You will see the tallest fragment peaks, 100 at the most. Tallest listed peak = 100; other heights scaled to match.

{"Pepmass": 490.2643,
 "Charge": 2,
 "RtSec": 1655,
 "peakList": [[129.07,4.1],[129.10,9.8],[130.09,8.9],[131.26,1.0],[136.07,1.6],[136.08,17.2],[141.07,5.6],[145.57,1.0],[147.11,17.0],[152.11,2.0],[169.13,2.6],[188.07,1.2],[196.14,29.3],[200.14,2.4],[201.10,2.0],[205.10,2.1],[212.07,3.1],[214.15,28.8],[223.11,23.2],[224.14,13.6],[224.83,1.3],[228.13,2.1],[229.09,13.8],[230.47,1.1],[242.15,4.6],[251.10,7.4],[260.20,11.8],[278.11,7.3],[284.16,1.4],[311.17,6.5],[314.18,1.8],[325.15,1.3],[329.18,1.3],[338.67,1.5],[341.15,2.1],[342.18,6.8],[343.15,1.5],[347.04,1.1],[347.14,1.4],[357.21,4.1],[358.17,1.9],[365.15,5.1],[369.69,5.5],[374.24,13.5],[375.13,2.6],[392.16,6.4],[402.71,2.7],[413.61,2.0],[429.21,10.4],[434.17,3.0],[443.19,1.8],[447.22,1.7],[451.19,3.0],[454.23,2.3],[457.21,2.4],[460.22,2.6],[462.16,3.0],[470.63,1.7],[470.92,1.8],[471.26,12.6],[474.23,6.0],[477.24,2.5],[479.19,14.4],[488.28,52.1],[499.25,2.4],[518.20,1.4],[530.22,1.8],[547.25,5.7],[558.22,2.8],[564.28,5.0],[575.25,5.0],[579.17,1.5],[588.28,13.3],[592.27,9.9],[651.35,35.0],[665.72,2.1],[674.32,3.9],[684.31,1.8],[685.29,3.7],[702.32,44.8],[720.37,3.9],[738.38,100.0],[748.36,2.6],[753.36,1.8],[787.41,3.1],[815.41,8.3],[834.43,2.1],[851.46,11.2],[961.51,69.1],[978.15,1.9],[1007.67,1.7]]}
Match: QLSYNNIK [99%]
Formula: C43H70N12O14; Theoretical neutral mass: 978.5134 Da; Matched intensity: 69%; Backbone bonds with an ion: 7 of 7; Source protein: Bifunctional purine biosynthesis protein PurH (purH, P67543); Residues: 227-234; Taxon: Staphylococcus aureus; Neutral mass: 978.514 Da
Assigned peaks:
147.11: y1
260.20: y2
374.24: y3
488.28: y4
651.35: y5
738.38: y6
369.69: y6++
851.46: y7
242.15: b2
329.18: b3
129.10: y1-H2O
130.09: y1-NH3
357.21: y3-NH3
471.26: y4-NH3
720.37: y6-H2O
834.43: y7-NH3
224.14: b2-H2O
311.17: b3-H2O
474.23: b4-H2O
588.28: b5-H2O
702.32: b6-H2O
815.41: b7-H2O
214.15: a2
200.14: int NI-CO
201.10: int NN-CO
223.11: int SY-CO
228.13: int NI
229.09: int NN
251.10: int SY
278.11: int YN
342.18: int NNI
347.14: int SYN-H2O
365.15: int SYN
392.16: int YNN
479.19: int SYNN
136.08: Imm-Y

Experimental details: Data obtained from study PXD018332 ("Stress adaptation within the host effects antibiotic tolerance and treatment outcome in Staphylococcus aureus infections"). The sample is from Staphylococcus aureus. Sample details: extract: insoluble protein fraction, trypsin digest. The protein sample was treated with trypsin for digestion. Instrument: Q Exactive.